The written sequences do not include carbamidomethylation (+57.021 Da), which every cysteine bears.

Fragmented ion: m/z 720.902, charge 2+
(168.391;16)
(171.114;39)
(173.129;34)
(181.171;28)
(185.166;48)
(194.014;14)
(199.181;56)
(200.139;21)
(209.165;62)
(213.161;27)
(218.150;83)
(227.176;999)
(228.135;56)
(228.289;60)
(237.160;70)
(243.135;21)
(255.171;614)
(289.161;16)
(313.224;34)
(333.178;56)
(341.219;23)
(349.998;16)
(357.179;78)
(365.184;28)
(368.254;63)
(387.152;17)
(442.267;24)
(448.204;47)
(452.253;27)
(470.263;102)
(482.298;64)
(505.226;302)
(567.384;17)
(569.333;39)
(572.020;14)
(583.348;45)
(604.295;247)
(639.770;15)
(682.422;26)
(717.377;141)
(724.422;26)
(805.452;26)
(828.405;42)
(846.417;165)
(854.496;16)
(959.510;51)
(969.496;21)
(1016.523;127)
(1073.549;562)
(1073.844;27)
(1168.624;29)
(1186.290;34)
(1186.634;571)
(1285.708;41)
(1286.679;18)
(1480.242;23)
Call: (+42.01)-LVLGGLEIVGDDAK
Est. probability: 80%
Observed mass: 1439.789 Da
Ion assignments: 171.114 (internal LG) | 185.166 (internal VL-28) | 200.139 (y2-18) | 213.161 (internal VL) | 218.150 (y2) | 227.176 (a2) | 228.135 (internal LGG) | 237.160 (b2-18) | 243.135 (internal LE) | 255.171 (b2) | 333.178 (y3) | 341.219 (internal LGGL) | 357.179 (internal GGLE) | 368.254 (b3) | 387.152 (internal VGDD) | 448.204 (y4) | 482.298 (b5) | 505.226 (y5) | 604.295 (y6) | 717.377 (y7) | 724.422 (b7) | 828.405 (y8-18) | 846.417 (y8) | 959.510 (y9) | 1016.523 (y10) | 1073.549 (y11) | 1168.624 (y12-18) | 1186.634 (y12) | 1285.708 (y13)

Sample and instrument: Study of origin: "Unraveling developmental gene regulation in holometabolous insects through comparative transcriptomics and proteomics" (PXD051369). Sample organism: Bombyx mori. The sample: material: whole animal; time: pupa, day 3 post-pupation; stage: pupa. Digestion protease: trypsin. For these measurements the instrument was Orbitrap Exploris 480 and fragmentation was done by HCD.